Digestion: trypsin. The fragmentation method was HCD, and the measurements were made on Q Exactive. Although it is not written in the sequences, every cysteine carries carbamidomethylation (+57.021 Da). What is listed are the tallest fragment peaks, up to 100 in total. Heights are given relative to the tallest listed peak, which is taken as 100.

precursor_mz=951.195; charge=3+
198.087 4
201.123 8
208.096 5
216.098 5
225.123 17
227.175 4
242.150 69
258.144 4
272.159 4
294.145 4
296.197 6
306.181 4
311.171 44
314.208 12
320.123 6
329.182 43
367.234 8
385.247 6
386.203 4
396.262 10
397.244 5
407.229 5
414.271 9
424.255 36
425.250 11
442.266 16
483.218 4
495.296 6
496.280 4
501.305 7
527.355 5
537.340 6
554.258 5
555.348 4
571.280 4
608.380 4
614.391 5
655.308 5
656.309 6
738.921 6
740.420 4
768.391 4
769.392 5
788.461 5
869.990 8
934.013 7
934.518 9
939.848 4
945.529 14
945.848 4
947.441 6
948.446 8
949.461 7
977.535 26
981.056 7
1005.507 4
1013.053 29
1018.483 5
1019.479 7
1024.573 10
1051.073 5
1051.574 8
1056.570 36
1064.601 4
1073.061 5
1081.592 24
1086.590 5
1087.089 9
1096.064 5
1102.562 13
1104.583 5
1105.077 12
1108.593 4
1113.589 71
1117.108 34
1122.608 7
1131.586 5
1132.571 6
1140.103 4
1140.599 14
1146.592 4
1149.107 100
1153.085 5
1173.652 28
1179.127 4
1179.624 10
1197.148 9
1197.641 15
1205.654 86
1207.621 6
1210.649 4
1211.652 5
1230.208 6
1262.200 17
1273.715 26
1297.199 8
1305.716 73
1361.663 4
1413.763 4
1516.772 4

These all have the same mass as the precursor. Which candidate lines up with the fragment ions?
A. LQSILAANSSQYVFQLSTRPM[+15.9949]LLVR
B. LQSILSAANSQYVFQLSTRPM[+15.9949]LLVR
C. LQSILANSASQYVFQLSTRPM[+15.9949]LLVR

Candidate C.

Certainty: 90%
Fragment annotation: 198.09 = internal QS-H2O, 201.12 = internal SI, 216.10 = internal QS, 225.12 = b2-NH3, 227.18 = internal IL, 242.15 = b2, 296.20 = internal SIL-H2O, 311.17 = b3-H2O, 314.21 = internal SIL, 329.18 = b3, 385.25 = internal SILA, 386.20 = internal LANS, 414.27 = a4, 424.26 = b4-H2O, 442.27 = b4, 501.31 = y8²⁺, 527.36 = a5, 537.34 = b5-H2O, 555.35 = b5, 608.38 = b6-H2O, 738.92 = y12²⁺, 788.46 = y13²⁺, 869.99 = y14²⁺, 934.01 = y15²⁺, 934.52 = y15²⁺+i, 945.53 = y16-CH4SO²⁺, 977.54 = y16²⁺, 981.06 = y17-CH4SO²⁺, 1013.05 = y17²⁺, 1024.57 = y18-CH4SO²⁺, 1056.57 = y18²⁺, 1104.58 = y19-H2O²⁺, 1105.08 = y19-NH3²⁺, 1113.59 = b11, 1117.11 = y20-CH4SO²⁺, 1140.10 = y20-H2O²⁺, 1140.60 = y20-NH3²⁺, 1149.11 = y20²⁺, 1173.65 = y21-CH4SO²⁺, 1197.15 = y21-NH3²⁺, 1197.64 = y21-NH3²⁺+i, 1205.65 = y21²⁺, 1262.20 = y22²⁺, 1273.72 = y23-CH4SO²⁺, 1297.20 = y23-NH3²⁺, 1305.72 = y23²⁺